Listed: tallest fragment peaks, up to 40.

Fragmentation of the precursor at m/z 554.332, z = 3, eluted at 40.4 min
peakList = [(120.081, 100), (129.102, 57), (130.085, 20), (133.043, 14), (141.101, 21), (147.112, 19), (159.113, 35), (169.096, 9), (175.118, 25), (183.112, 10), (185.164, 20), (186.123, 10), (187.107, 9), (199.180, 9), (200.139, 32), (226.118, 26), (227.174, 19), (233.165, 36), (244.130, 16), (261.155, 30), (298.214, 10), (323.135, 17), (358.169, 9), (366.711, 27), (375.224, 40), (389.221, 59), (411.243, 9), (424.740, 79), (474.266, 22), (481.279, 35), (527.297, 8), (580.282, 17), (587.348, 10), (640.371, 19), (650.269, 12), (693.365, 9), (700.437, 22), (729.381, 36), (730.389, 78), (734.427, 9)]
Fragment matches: 147.112: y1 +K; 261.155: y2 +N; 474.266: y4 +VN; 587.348: y5 +L; 700.437: y6 +I; 527.297: b4; 640.371: b5 +L; 389.221: b6(2+) +H; 424.740: b7(2+) +A; 481.279: b8(2+) +L; 129.102: y1-H2O; 130.085: y1-NH3; 244.130: y2-NH3; 358.169: y3-NH3; 200.139: a2; 298.214: int ALI
Likeliest peptide: NLK(cam)NLHALILVNNK (55%); or (cam)-NLKNLHALILVNNK (15%); or another sequence or form (30%)
Measured neutral mass: 1659.974 Da

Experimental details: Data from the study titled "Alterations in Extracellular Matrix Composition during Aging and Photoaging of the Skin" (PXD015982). Derived from Homo sapiens. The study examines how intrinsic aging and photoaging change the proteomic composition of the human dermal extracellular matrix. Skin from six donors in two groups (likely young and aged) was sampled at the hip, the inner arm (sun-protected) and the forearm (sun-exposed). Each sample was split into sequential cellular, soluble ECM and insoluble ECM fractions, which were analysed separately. Experimental condition: material: skin, inner arm (sun-protected). The peptides come from proteins digested with trypsin. The data come from LTQ Orbitrap Velos.